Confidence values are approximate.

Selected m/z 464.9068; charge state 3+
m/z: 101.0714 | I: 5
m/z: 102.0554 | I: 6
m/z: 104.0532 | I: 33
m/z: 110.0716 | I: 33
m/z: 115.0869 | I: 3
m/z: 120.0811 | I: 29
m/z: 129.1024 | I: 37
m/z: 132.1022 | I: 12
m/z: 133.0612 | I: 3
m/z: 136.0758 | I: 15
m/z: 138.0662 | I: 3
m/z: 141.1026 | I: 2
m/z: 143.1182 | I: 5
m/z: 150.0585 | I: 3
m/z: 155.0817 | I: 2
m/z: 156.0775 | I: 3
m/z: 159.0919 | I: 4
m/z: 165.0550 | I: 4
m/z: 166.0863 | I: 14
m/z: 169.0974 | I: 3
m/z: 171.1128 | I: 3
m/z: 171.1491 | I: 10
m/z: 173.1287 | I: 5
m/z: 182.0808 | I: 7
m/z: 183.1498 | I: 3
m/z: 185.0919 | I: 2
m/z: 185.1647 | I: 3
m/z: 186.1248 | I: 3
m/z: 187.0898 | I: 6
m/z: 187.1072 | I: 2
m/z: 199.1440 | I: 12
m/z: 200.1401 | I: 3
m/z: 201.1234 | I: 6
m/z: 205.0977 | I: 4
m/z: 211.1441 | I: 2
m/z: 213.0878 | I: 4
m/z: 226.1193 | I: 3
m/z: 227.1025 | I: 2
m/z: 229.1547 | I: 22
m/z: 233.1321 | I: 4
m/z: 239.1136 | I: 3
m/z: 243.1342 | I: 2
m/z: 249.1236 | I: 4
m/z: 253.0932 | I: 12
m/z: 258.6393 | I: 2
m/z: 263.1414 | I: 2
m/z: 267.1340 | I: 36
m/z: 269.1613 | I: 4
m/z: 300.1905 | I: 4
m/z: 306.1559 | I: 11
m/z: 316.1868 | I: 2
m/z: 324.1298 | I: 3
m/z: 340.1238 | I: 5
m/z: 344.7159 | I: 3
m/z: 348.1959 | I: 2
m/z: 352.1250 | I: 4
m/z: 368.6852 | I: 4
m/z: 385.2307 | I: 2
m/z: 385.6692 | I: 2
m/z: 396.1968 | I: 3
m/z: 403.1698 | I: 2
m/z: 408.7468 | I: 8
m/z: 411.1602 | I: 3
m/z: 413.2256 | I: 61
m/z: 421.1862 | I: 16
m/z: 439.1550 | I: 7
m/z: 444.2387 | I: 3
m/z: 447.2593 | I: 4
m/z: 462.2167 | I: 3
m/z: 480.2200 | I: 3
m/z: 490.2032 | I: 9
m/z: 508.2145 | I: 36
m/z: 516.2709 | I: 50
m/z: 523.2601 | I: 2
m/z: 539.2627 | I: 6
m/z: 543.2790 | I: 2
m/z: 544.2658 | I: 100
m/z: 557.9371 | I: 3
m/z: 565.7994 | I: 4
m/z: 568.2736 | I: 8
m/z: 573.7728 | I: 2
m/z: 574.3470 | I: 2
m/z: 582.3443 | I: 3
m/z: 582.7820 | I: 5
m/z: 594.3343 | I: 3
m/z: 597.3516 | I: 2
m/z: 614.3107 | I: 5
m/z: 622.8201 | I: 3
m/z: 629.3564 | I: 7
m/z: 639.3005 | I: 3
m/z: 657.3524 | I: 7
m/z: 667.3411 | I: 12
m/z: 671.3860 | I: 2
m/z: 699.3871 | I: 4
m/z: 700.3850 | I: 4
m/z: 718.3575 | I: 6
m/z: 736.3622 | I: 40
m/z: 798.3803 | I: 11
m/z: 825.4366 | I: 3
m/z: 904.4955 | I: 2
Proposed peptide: RAANMIPAHDSPL (firm, 99%)
Precursor error: +0.4 ppm | Stretches of unproven order: R1-N4, P7-A8, H9-D10
Peak assignments: y1 +L at 132.1022, y2 +P at 229.1547, y3 +S at 316.1868, y5 +HD at 568.2736, y7 +PA at 736.3622, y7^2+ at 368.6852, b4 at 413.2256, b5 +M at 544.2658, b6 +I at 657.3524, b8 +PA at 825.4366, b10^2+ +HD at 539.2627, b11^2+ +S at 582.7820, y2-H2O at 211.1441, y7-H2O at 718.3575, b4-NH3 at 396.1968, b11-H2O^2+ at 573.7728, a4 at 385.2307, a5 at 516.2709, a6 at 629.3564, PAH internal at 306.1559, AHD internal at 324.1298, HDS internal at 340.1238, AHDS internal at 411.1602, PAHD internal at 421.1862, PAHDS internal at 508.2145, imm. M at 104.0532, imm. H at 110.0716

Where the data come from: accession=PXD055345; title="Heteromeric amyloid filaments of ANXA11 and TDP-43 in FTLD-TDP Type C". Species sampled: Homo sapiens. Recorded for this sample: material: prefrontal cortex, sarkosyl-insoluble filament extract; clinical group: FTLD-TDP type C; extract: sarkosyl-insoluble, chymotrypsin digest; fraction: 2. The enzyme used for digestion was chymotrypsin. Fragment spectra were generated by HCD and measured on Q Exactive Plus.